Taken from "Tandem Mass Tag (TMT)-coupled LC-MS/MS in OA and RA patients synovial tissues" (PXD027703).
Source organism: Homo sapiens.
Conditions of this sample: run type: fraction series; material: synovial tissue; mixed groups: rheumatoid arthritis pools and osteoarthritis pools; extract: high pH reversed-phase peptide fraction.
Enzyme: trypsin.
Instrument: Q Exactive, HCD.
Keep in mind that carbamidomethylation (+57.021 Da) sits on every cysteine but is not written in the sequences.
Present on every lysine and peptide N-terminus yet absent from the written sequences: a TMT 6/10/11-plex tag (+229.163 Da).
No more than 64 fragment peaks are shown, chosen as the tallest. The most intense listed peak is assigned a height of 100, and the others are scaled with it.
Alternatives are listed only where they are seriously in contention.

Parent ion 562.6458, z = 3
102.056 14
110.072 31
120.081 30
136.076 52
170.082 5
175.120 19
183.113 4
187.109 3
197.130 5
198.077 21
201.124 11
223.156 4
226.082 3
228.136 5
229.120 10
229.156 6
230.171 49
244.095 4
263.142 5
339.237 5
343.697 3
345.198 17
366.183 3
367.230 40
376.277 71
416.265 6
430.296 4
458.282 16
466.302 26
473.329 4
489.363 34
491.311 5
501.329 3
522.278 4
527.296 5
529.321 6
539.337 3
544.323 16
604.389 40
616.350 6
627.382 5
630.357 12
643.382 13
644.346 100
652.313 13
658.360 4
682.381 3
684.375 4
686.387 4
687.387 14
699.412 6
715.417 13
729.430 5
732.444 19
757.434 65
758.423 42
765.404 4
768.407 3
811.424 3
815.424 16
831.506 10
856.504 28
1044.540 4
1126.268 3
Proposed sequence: HVYGELDVQIQR (prob. 99%)
PTMs: only the fixed ones
Formula: C72[13C]4H121N20[15N]O22
Theoretical neutral mass: 1684.9100 Da
Precursor mass error: +3.3 ppm
Measured neutral mass: 1684.916 Da
Order not shown by the fragments: Y3-G4, I10-Q11
Fragment assignments:
102.056,imm. E
110.072,imm. H
136.076,imm. Y
175.120,y1
230.171,cleaved tag
339.237,a1
343.697,b4++
367.230,b1
416.265,y3
466.302,b2
522.278,b7++
527.296,y4-NH3
544.323,y4
643.382,y5
686.387,b4
758.423,y6
815.424,b5